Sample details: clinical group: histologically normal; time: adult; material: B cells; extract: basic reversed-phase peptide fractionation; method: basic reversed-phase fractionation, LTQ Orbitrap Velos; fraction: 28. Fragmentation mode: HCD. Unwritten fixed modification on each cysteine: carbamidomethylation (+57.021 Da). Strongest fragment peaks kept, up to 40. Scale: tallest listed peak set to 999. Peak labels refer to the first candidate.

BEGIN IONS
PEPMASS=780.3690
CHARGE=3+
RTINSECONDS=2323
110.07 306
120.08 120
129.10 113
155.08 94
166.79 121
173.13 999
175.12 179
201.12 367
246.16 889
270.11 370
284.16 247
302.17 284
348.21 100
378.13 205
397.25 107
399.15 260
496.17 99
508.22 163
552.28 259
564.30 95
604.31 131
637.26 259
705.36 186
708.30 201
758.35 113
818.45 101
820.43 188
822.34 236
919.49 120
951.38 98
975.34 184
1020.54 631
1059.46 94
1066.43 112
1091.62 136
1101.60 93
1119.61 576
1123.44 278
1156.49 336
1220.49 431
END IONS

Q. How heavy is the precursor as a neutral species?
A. Neutral mass = 3 × (m/z − 1.00728) = 2338.085 Da.

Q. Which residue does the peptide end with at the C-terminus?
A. The residue is arginine (R).

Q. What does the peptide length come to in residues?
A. The peptide has 21 residues.

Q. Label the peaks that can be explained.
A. [(175.12, "y1 +R"), (246.16, "y2 +A"), (508.22, "y4 +M(+15.99)D"), (637.26, "y5 +E"), (708.30, "y6 +A"), (822.34, "y7 +N"), (951.38, "y8 +E"), (1123.44, "y10 +GD"), (1220.49, "y11 +P"), (201.12, "b2 +SL"), (302.17, "b3 +T"), (1020.54, "b9"), (1119.61, "b10 +V"), (758.35, "y7-CH4SO"), (1156.49, "y11-CH4SO"), (284.16, "b3-H2O"), (397.25, "b4-H2O"), (1101.60, "b10-H2O"), (173.13, "a2"), (155.08, "int(PG)"), (270.11, "int(PGD)"), (399.15, "int(PGDE)"), (120.08, "immonium F")]

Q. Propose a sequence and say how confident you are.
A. SLTLTNKFDVPGDENAEM(+15.99)DAR, probability 99%

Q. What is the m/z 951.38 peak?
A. Peak m/z 951.38 -> y8: the last 8 residues (ENAEMDAR), charge 1+.

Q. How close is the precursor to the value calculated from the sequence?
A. Error +4.5 ppm vs. calculated m/z 780.3655.